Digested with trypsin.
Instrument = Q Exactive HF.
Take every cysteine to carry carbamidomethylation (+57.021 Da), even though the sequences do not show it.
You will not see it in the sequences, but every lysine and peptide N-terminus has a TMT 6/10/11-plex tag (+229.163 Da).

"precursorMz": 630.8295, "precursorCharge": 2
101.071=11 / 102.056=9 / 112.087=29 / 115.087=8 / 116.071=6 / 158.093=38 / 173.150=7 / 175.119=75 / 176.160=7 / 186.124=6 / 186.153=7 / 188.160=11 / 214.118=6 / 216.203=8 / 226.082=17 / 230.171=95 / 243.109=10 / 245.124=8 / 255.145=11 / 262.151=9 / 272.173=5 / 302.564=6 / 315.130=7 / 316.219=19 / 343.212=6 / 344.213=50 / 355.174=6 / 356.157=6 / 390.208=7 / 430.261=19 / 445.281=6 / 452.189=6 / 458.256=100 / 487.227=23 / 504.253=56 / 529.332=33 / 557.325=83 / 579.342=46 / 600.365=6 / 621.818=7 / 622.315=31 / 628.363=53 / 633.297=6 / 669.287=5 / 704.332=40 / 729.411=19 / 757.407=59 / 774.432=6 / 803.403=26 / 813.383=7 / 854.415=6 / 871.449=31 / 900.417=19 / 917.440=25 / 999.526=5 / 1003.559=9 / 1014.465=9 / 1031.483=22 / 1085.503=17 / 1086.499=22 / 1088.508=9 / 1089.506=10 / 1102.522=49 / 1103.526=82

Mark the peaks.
[(101.071, "imm(Q)"), (102.056, "imm(E)"), (112.087, "imm(R-NH3)"), (158.093, "y1-NH3"), (175.119, "y1"), (186.124, "internal-NV-CO"), (214.118, "internal-NV"), (230.171, "tag ion"), (243.109, "internal-NQ"), (245.124, "y2-NH3"), (262.151, "y2"), (315.130, "internal-AEN"), (316.219, "a1"), (344.213, "b1"), (390.208, "y3"), (430.261, "a2"), (458.256, "b2"), (487.227, "y4-NH3"), (504.253, "y4"), (529.332, "a3"), (557.325, "b3"), (600.365, "a4"), (621.818, "parent-H2O++"), (622.315, "parent-NH3++"), (628.363, "b4"), (633.297, "y5"), (704.332, "y6"), (729.411, "a5"), (757.407, "b5"), (803.403, "y7"), (854.415, "b6-NH3"), (871.449, "b6"), (900.417, "y8-NH3"), (917.440, "y8")]

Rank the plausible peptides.
#1 NNVAENQSR	0.99

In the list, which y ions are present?
y1, y2, y3, y4, y5, y6, y7 and y8.